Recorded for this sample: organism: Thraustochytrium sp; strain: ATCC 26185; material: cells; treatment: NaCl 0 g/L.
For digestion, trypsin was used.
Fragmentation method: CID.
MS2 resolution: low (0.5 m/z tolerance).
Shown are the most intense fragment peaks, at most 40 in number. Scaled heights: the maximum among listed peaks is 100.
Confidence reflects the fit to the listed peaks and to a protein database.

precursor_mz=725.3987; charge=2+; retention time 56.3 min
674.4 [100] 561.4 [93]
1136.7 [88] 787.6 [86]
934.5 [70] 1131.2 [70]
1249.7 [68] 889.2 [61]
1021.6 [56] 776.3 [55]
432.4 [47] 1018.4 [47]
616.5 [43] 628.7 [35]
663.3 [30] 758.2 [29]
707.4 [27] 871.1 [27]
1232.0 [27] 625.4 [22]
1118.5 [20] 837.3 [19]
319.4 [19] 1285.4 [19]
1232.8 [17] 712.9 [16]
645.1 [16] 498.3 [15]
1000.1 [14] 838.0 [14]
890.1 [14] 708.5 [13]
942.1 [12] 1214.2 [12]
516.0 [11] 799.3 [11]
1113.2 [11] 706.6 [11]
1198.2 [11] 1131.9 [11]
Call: AELDSFLIEITAK [99%]
Modifications: none
Chemical formula: C66H108N14O22
Theoretical neutral mass: 1448.7763 Da
Backbone bonds with an ion: 10 of 12
Precursor neutral mass: 1448.783 Da
Residues whose order the peaks leave open: A1-E2, A12-K13
Marked peaks: 674.4 -> y6, 561.4 -> y5, 1136.7 -> y10, 787.6 -> y7, 934.5 -> y8, 1249.7 -> y11, 1021.6 -> y9, 776.3 -> b7, 432.4 -> y4, 1018.4 -> b9, 663.3 -> b6, 625.4 -> y11++, 319.4 -> y3, 1232.8 -> b11, 498.3 -> b5-H2O, 516.0 -> b5